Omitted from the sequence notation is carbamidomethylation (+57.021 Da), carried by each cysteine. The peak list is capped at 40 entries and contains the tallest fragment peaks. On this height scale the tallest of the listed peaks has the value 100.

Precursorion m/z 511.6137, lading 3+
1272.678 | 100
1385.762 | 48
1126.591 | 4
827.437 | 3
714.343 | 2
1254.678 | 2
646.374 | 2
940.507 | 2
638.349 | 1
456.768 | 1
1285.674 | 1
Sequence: FLGNRPTTSILADK
Match confidence: toss-up, 60%
Precursor neutral mass: 1531.819 Da
Labelled peaks:
1272.678,y12
1385.762,y13
1254.678,b12-NH3
646.374,y6

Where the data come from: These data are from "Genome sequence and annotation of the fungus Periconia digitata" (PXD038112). Source organism: Periconia digitata. Peptides were produced with trypsin as the protease. Measurements were performed with timsTOF Pro as the instrument.